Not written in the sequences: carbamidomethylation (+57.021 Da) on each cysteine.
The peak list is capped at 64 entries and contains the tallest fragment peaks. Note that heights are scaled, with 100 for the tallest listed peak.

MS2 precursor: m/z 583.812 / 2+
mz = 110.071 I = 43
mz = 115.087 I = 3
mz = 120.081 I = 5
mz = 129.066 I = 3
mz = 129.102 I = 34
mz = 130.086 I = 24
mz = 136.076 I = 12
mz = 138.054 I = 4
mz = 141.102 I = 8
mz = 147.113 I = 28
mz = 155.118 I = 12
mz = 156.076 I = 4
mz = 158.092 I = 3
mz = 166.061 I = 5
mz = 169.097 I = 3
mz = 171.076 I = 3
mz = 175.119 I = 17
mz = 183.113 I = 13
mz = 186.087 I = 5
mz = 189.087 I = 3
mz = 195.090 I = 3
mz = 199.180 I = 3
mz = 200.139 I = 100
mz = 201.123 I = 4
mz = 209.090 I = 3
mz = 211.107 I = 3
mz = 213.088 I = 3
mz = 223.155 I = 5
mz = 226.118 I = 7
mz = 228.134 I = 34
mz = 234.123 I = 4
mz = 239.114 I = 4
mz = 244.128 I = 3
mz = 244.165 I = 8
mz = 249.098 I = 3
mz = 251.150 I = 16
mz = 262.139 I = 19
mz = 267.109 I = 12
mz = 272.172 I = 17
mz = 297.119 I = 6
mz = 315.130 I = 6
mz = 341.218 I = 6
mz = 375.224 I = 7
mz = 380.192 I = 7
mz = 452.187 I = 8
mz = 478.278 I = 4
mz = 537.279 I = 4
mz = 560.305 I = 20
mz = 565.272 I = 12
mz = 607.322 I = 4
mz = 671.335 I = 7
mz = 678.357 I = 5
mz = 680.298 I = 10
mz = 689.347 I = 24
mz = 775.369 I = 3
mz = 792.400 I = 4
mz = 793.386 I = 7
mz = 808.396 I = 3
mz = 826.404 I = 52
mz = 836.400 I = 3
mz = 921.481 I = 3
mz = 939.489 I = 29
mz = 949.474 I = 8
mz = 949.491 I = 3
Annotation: 200.139 -> a2, 826.404 -> y7, 110.071 -> immonium H, 228.134 -> b2, 129.102 -> y1-H2O, 939.489 -> y8, 147.113 -> y1, 130.086 -> y1-NH3, 689.347 -> y6, 560.305 -> y5, 262.139 -> y2, 251.150 -> internal LH, 267.109 -> internal HE, 452.187 -> internal HEGQ, 375.224 -> y3, 671.335 -> y6-H2O, 380.192 -> internal LHE, 297.119 -> internal EGQ-H2O, 315.130 -> internal EGQ, 341.218 -> b3, 223.155 -> internal LH-CO, 186.087 -> internal GQ, 478.278 -> b4, 239.114 -> internal HE-CO, 792.400 -> b7, 607.322 -> b5, 921.481 -> y8-H2O, 211.107 -> b2-NH3, 808.396 -> y7-H2O, 244.128 -> y2-H2O, 249.098 -> internal HE-H2O, 775.369 -> b7-NH3, 158.092 -> internal GQ-CO
Sequence: NILHEGQLDK
Conf.: secure, 99%
Modified residues: none
Monoisotopic mass: 1165.6091 Da
Neutral mass: 1165.609 Da

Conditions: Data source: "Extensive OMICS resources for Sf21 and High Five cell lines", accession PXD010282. Species in the dataset: Spodoptera frugiperda and Trichoplusia ni. Sample conditions: strain: Sf21; material: cells; extract: tryptic peptides, high pH reversed-phase prefractionated; method: MaxQuant Andromeda peak list, HCD FTMS. Digestion of the proteins employed trypsin. The peak lists were processed by MaxQuant, which moves fragments of known charge to their 1+ m/z.